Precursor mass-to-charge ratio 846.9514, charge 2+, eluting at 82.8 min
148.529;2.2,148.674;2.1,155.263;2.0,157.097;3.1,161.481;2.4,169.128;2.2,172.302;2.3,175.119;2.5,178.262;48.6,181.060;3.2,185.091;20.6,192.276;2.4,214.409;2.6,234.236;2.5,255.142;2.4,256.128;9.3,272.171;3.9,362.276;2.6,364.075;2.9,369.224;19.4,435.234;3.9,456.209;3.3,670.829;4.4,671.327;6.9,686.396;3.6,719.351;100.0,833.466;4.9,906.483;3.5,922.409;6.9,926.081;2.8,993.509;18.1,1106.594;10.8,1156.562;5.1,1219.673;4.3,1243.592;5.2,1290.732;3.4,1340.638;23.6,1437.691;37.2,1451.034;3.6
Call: SLSDALISLQMVYPR
Probability correct: 90%
Molecular formula: C75H125N19O23S
Precursor mass error: -2.0 ppm
Matched intensity: 14%
Backbone bonds with an ion: 8 of 14
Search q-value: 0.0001
Neutral mass: 1691.888 Da
Explained peaks: y8 at 993.509; y9 at 1106.594; y10 at 1219.673; y3 at 435.234; y2 at 272.171; y7 at 906.483; y11 at 1290.732; b5-H2O at 456.209; y1 at 175.119; y2-NH3 at 255.142

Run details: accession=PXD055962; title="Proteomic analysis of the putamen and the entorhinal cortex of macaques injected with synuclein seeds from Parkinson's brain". Sample details: organism: Papio (baboon). Cleaved with trypsin. Setup: Orbitrap Fusion Lumos, HCD.